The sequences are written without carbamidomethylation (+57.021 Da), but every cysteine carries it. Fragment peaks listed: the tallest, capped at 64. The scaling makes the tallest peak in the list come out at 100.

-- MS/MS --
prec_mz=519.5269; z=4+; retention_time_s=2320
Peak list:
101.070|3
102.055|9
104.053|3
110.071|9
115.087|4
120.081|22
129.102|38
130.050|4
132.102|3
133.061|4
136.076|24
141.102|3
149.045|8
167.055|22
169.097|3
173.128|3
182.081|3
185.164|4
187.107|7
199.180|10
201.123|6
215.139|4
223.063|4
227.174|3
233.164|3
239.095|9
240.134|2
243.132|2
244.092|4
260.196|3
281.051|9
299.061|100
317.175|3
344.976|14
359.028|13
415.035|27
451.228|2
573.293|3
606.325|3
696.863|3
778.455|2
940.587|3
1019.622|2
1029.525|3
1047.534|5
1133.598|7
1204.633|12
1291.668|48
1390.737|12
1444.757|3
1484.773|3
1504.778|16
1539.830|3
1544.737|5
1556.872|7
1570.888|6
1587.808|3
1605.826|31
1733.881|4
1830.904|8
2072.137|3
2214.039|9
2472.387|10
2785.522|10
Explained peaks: 101.070 -> imm(Q), 104.053 -> imm(M), 132.102 -> y1, 199.180 -> a2, 227.174 -> b2, 1133.598 -> y9, 1204.633 -> y10, 1291.668 -> y11, 1390.737 -> y12, 1504.778 -> y13, 1587.808 -> y14-H2O, 1605.826 -> y14, 1733.881 -> y15, 1830.904 -> y16-H2O
Leading candidate: ILDQTNVSAAAQRRKMCL (confidence 99%)
PTMs: only the fixed ones
Calculated mass: 2074.0776 Da
Precursor mass error: +0.4 ppm
Bonds covered: 9 of 17
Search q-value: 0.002
From protein: Heterogeneous nuclear ribonucleoprotein U (Hnrnpu, Q8VEK3)
Taxon: Mus musculus

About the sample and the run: The sample is from Mus musculus. Conditions of this sample: extract: 80% acetonitrile supernatant, HLB solid phase extraction, reduced and alkylated peptides. Proteolytic digestion was not part of the sample preparation. Acquisition was done on Q Exactive.